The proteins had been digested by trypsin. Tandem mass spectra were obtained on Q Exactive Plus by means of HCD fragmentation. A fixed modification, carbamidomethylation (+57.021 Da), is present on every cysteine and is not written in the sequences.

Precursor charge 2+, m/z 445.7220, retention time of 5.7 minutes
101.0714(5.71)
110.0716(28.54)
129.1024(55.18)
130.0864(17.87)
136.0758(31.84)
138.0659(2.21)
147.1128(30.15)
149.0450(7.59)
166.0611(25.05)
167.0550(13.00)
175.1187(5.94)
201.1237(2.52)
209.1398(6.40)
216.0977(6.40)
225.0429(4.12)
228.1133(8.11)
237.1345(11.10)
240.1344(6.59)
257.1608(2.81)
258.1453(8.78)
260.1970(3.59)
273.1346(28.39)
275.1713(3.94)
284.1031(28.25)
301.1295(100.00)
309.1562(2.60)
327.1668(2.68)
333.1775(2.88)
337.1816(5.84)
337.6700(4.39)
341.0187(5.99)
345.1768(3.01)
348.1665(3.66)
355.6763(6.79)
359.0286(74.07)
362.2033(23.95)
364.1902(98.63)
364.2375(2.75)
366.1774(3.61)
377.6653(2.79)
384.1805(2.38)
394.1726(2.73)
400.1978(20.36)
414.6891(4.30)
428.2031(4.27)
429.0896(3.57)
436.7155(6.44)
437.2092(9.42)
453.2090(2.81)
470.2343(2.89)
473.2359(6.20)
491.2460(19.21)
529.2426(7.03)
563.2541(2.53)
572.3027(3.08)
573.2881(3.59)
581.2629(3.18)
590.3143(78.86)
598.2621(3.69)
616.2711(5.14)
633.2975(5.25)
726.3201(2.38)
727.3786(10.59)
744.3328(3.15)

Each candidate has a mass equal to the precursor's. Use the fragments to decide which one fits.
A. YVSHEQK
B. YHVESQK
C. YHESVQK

B.

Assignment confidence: 99%
What each peak is:
m/z 101.0714: imm. Q
m/z 110.0716: imm. H
m/z 129.1024: y1-H2O
m/z 130.0864: y1-NH3
m/z 136.0758: imm. Y
m/z 147.1128: y1
m/z 209.1398: internal HV-CO
m/z 216.0977: internal SQ
m/z 237.1345: internal HV
m/z 257.1608: y2-H2O
m/z 258.1453: y2-NH3
m/z 273.1346: a2
m/z 275.1713: y2
m/z 301.1295: b2
m/z 345.1768: y3-NH3
m/z 348.1665: internal HVE-H2O
m/z 355.6763: y6-NH3++
m/z 362.2033: y3
m/z 364.1902: y6++
m/z 366.1774: internal HVE
m/z 400.1978: b3
m/z 436.7155: precursor-H2O++
m/z 437.2092: precursor-NH3++
m/z 453.2090: internal HVES
m/z 473.2359: y4-H2O
m/z 491.2460: y4
m/z 529.2426: b4
m/z 572.3027: y5-H2O
m/z 573.2881: y5-NH3
m/z 590.3143: y5
m/z 598.2621: b5-H2O
m/z 616.2711: b5
m/z 726.3201: b6-H2O
m/z 727.3786: y6
m/z 744.3328: b6